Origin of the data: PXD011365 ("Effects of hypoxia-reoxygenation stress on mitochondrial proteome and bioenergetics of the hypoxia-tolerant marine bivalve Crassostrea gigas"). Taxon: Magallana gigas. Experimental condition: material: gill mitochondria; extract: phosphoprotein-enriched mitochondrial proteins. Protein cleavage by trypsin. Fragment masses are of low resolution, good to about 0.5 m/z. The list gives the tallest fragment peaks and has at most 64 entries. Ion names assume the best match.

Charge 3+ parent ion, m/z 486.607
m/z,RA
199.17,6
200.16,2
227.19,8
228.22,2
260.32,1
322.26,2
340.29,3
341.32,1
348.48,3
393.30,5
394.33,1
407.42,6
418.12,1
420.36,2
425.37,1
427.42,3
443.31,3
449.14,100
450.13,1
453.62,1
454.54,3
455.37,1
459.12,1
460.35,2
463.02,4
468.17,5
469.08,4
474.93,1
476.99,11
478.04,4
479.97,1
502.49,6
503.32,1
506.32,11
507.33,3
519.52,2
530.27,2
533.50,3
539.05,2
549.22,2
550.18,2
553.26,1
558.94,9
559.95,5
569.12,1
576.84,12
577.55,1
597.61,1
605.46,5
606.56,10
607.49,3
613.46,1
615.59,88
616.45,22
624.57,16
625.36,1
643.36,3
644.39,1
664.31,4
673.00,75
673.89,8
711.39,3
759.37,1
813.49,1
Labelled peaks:
393.30: y3 +AFR
506.32: y4 +I
605.46: y5 +V
624.57: y10 2+
673.00: y11 2+ +P
449.14: y11 3+
340.29: b3 +IPE
427.42: b7 2+
476.99: b8 2+ +V
533.50: b9 2+ +I
615.59: y10-H2O 2+
394.33: y3 13C
507.33: y4 13C
Candidate: IPEKQQEVIAFR
ID confidence: 0.99
PTMs: none
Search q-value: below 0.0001
Residues the ladder does not order: K4-E7, A10-R12